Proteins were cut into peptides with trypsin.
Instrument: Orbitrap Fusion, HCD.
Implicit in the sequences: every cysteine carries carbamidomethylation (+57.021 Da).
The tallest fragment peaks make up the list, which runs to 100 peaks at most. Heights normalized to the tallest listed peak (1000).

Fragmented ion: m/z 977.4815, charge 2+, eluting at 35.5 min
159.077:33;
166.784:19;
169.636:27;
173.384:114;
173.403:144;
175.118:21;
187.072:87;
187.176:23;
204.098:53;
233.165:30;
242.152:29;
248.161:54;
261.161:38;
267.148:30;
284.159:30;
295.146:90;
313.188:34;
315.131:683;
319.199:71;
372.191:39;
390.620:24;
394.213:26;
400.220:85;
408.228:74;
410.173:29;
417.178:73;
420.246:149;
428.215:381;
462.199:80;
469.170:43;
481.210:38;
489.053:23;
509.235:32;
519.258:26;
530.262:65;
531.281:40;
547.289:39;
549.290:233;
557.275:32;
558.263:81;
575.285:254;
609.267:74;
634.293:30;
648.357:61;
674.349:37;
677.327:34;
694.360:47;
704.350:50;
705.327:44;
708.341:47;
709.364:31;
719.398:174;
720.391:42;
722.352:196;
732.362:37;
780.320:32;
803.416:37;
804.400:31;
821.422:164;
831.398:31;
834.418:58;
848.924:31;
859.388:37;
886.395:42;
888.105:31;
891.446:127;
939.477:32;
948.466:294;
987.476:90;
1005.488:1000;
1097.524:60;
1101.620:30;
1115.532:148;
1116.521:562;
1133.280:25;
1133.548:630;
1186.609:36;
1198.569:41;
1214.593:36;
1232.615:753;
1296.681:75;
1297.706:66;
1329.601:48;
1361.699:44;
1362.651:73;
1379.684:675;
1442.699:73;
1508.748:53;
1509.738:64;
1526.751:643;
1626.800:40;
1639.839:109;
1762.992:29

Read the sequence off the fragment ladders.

A precursor at m/z 977.4815 with charge 2+ means a neutral mass of 1952.948 Da.

y ions read from the C-terminal end; the starting point is water plus a proton (19.018):
y2 248.161: +229.143 = a gap (could be K + T, in either order)
y3 319.199: +71.038 = A
y4 420.246: +101.047 = T
y5 549.290: +129.044 = E
y6 648.357: +99.067 = V
y7 719.398: +71.041 = A
y8 834.418: +115.020 = D
y9 891.446: +57.028 = G
y10 948.466: +57.020 = G
y11 1005.488: +57.022 = G
y12 1133.548: +128.060 = Q
y13 1232.615: +99.067 = V
y14 1379.684: +147.069 = F
y15 1526.751: +147.067 = F
y16 1639.839: +113.088 = L/I
Intact peptide (MH+) less the final y ion: 314.12 = an unassigned stretch

b ladder from the N-terminus, baseline proton = 1.007:
b ion 187.072: +186.065 = a gap (could be W, or A + D, or E + G, in either order)
b ion 315.131: +128.059 = Q
b ion 428.215: +113.084 = L/I
b ion 575.285: +147.070 = F
b ion 722.352: +147.067 = F
b ion 821.422: +99.070 = V

So far the sequence reads (186.065 Da)QLFFVQGGGDAVETA(229.143 Da), with masses in place of the unread parts. Each L may be isoleucine.

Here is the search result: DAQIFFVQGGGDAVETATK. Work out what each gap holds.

DA weighs 186.064, for the gap of 186.065.
TK weighs 229.143, for the gap of 229.143.
Total: 1952.948 Da calculated, 1952.948 Da from the precursor.

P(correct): 99%
Matched peaks: 1005.488 [y11]; 1232.615 [y13]; 315.131 [b3]; 1379.684 [y14]; 1526.751 [y15]; 1133.548 [y12]; 1116.521 [y12-NH3]; 428.215 [b4]; 948.466 [y10]; 575.285 [b5]; 549.290 [y5]; 722.352 [b6]; 719.398 [y7]; 821.422 [b7]; 420.246 [y4]; 1115.532 [y12-H2O]; 891.446 [y9]; 1639.839 [y16]; 987.476 [y11-H2O]; 295.146 [int FF]; 187.072 [b2]; 400.220 [a4]; 558.263 [b5-NH3]; 408.228 [int IFF]; 1362.651 [y14-NH3]; 319.199 [y3]; 1509.738 [y15-NH3]; 648.357 [y6]; 834.418 [y8]; 248.161 [y2]; 1508.748 [y15-H2O]; 694.360 [a6]; 705.327 [b6-NH3]; 531.281 [y5-H2O]; 547.289 [a5]; 261.161 [int IF]; 803.416 [b7-H2O]; 313.188 [int AQI]; 159.077 [a2]; 557.275 [b5-H2O]; 804.400 [b7-NH3]; 233.165 [int IF-CO]; 267.148 [int FF-CO]; 242.152 [int QI]; 394.213 [int FFV]